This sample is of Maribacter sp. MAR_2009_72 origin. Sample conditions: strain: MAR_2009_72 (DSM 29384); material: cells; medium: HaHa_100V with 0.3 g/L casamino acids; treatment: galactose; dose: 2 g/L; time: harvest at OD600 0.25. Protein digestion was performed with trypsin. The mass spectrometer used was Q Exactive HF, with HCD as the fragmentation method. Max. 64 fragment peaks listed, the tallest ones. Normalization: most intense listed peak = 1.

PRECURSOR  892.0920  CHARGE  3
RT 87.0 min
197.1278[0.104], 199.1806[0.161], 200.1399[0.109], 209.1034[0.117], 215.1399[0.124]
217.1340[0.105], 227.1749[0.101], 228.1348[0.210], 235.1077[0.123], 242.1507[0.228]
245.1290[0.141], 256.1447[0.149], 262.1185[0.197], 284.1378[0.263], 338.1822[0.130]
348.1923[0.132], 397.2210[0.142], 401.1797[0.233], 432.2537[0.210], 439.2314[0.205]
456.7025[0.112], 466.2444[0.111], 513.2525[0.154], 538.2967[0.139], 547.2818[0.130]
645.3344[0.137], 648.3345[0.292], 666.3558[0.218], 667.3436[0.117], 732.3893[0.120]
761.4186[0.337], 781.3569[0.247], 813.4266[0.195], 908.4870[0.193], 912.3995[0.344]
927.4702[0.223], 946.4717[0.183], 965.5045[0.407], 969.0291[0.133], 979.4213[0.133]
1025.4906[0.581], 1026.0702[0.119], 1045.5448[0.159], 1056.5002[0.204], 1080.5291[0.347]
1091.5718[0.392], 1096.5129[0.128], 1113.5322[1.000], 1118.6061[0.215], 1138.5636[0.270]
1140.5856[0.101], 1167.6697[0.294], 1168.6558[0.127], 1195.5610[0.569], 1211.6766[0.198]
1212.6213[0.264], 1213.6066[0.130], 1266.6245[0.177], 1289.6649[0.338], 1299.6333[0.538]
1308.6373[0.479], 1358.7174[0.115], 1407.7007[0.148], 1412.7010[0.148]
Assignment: FNSEWDVTPWLSVGENFQVTYR
Posterior probability: 99%
Modified residues: none
Calculated mass: 2673.2500 Da
Precursor mass error: +1.6 ppm
Bonds covered: 12 of 21
Order not shown by the fragments: F1-N2, S3-T8, P9-W10, S12-V13, Y21-R22
Peak annotations: 338.1822 y2, 439.2314 y3, 538.2967 y4, 666.3558 y5, 813.4266 y6, 927.4702 y7, 1056.5002 y8, 1113.5322 y9, 1299.6333 y11, 1412.7010 y12, 262.1185 b2, 979.4213 b8, 1096.5129 y9-NH3, 1195.5610 y10-NH3, 397.2210 int PWL, 401.1797 int WDV
Looks chimeric with: AHPDVFNMLLQVLDDGFLTDSLGR, charge 3, m/z 891.78; its peaks: 209.1034 b2, 432.2537 y4, 547.2818 y5, 648.3345 y6, 761.4186 y7, 908.4870 y8, 912.3995 b8, 965.5045 y9, 1025.4906 b9, 1080.5291 y10, 1138.5636 b10, 1266.6245 b11, 1308.6373 y12